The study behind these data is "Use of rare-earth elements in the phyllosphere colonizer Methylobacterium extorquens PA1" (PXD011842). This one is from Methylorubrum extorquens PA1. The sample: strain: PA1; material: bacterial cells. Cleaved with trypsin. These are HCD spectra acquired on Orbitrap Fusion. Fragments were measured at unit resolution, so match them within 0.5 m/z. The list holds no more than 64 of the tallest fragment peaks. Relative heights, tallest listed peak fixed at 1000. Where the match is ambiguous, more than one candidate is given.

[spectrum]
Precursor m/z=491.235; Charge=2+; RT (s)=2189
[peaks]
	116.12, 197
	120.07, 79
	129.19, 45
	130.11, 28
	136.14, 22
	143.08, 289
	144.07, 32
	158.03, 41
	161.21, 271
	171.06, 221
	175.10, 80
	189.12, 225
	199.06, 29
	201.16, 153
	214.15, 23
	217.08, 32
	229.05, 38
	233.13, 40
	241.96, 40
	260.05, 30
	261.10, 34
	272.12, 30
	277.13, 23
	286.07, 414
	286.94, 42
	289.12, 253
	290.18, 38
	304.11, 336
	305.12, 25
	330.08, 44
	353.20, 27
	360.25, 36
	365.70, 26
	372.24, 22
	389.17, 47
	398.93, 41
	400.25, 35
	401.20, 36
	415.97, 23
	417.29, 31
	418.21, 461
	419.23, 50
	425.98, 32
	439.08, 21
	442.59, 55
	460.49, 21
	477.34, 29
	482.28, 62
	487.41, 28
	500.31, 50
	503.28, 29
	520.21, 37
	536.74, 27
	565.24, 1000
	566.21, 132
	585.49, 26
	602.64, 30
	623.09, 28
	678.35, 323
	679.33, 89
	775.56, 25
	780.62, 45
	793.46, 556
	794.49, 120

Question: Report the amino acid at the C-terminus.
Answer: Arginine, symbol R.

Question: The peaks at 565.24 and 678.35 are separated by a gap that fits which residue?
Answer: The gap is 113.11, which matches leucine or isoleucine (L/I), residue mass 113.08.

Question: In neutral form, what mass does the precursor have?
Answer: The expression (m/z − 1.00728) × 2 evaluates to 980.455 Da.

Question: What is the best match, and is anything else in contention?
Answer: STDLFEGGR
Confidence in the match: very high
Could also be: none

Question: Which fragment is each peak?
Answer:
* 175.10 = y1
* 289.12 = y3
* 418.21 = y4
* 565.24 = y5
* 678.35 = y6
* 793.46 = y7
* 189.12 = b2
* 304.11 = b3
* 417.29 = b4
* 214.15 = y2-H2O
* 272.12 = y3-NH3
* 401.20 = y4-NH3
* 171.06 = b2-H2O
* 286.07 = b3-H2O
* 161.21 = a2
* 120.07 = Imm-F
* 419.23 = y4 isotope
* 566.21 = y5 isotope
* 679.33 = y6 isotope
* 794.49 = y7 isotope